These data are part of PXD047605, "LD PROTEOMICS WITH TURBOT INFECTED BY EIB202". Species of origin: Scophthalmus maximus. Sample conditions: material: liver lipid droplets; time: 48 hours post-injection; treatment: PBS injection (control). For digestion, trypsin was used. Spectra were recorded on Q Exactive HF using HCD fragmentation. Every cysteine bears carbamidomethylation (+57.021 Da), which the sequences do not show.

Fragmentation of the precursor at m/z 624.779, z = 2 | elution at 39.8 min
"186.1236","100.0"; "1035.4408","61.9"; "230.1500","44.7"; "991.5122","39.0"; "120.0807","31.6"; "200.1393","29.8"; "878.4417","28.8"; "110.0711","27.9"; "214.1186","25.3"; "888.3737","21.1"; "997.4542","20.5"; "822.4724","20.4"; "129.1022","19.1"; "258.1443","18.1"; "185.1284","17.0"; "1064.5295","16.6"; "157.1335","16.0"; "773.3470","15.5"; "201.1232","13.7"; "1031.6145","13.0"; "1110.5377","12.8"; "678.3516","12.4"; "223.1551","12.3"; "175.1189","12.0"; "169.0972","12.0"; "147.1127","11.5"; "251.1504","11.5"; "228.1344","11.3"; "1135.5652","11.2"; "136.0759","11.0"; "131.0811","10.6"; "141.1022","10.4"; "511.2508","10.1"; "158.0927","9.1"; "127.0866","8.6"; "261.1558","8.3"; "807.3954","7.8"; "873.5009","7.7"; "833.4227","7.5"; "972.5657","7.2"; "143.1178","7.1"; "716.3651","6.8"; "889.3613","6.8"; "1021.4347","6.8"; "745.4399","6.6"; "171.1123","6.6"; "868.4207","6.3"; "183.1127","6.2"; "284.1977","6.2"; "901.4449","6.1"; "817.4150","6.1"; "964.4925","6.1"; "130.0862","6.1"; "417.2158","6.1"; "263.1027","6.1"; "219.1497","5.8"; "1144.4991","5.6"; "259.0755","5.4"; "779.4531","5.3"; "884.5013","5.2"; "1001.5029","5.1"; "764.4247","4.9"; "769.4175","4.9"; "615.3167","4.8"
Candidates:
#1 NVFDFDSYNK 0.99
PTMs: none
Intensity explained: 35%
Precursor neutral mass: 1247.543 Da
Stretches of unproven order: N1-V2, F5-D6, S7-Y8
Annotation: imm F (120.08), y1-H2O (129.10), y1-NH3 (130.09), imm Y (136.08), y1 (147.11), a2 (186.12), b2 (214.12), y2 (261.16), y4 (511.25), y6 (773.35), y7 (888.37), y8 (1035.44)